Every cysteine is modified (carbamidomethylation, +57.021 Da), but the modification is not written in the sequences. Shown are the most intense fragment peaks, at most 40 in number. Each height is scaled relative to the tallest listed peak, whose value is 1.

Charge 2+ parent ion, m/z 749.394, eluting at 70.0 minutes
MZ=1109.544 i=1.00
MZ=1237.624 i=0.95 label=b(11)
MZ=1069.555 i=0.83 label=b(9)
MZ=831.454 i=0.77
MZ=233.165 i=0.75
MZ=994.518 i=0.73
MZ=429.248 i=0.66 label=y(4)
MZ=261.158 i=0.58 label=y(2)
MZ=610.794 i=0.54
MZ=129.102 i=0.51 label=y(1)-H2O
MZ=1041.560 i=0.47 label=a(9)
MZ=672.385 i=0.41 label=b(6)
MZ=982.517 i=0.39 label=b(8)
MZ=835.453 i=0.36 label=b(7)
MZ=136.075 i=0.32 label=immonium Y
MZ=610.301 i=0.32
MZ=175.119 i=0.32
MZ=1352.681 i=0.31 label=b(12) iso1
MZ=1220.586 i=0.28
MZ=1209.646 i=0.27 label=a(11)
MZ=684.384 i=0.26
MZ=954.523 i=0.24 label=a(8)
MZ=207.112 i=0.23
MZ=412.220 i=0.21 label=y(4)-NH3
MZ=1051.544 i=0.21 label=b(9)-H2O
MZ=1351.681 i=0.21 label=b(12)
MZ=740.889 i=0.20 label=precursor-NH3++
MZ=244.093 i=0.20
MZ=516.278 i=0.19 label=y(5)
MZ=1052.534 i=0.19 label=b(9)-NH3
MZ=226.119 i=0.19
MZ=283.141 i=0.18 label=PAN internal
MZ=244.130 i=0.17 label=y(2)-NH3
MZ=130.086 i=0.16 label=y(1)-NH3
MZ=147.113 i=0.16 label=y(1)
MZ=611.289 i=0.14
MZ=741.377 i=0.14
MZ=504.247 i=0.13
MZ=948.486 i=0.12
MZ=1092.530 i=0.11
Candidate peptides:
1) RGFPTIYFSPANK, 0.98
Elemental formula: C71H104N18O18; Bonds covered: 6 of 12; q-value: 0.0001; Source protein: Protein disulfide-isomerase A3 (PDIA3, P30101); Location: 448-460; Protein's organism: Homo sapiens; Cleavage: one end was not made by the enzyme

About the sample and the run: The sample analysed here came from Homo sapiens. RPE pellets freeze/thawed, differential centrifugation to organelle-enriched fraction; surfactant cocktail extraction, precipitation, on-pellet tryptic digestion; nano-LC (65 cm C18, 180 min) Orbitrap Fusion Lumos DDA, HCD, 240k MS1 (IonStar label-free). Sample details: material: retinal pigment epithelium, organelle-enriched fraction; clinical group: no AMD (Minnesota Grading System stage 1). The sample was digested using trypsin. The instrument was Orbitrap Fusion Lumos.